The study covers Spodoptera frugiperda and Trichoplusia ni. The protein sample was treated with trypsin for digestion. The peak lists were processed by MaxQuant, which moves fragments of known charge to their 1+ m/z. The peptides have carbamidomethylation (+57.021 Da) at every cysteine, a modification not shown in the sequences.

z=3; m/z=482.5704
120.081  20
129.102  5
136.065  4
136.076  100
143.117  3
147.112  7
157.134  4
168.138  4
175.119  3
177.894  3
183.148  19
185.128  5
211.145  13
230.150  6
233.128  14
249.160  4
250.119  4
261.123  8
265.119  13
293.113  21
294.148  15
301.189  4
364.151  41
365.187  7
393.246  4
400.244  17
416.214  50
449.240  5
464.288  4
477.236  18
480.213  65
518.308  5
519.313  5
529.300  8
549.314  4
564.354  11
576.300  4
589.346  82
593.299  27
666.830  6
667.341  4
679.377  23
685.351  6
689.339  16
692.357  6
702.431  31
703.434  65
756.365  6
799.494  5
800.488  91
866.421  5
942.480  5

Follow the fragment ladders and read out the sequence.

Precursor record: m/z 482.5704 | charge 3+ | neutral mass 1444.689 Da.

y ions: C-terminus first, starting mass water plus a proton (19.018):
y1 147.112: +128.094 = K
y2 294.148: +147.036 = M(+15.99)
y3 365.187: +71.039 = A
y4 480.213: +115.026 = D
y5 593.299: +113.086 = L/I
y6 756.365: +163.066 = Y
Remaining mass between the last y ion and MH+: 689.33 = a stretch that the mass alone does not identify

b ladder as read from the N-terminus, with a proton (1.007) as the base:
b2 293.113: +292.106 = a gap (could be E + Y, in either order)
b3 364.151: +71.038 = A
b4 477.236: +113.085 = L/I
b5 576.300: +99.064 = V

Joining the ladders at b 576.300 and y 756.365: 114.04 = N

These singly charged ions give only part of the sequence: [292.106 Da]ALVNYLDAM[Oxidation]K. L stands for leucine or isoleucine, which have the same mass.

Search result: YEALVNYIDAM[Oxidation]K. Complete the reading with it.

Gap 292.106 -> YE (292.106)
The peptide's calculated mass is 1444.691 Da.

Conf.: 99%
Annotated peaks: [(147.112, "y1"), (294.148, "y2"), (365.187, "y3"), (480.213, "y4"), (593.299, "y5"), (756.365, "y6"), (293.113, "b2"), (364.151, "b3"), (477.236, "b4"), (576.300, "b5"), (129.102, "y1-H2O"), (230.150, "y2-CH4SO"), (301.189, "y3-CH4SO"), (416.214, "y4-CH4SO"), (529.300, "y5-CH4SO"), (265.119, "a2"), (449.240, "a4"), (136.076, "immonium Y")]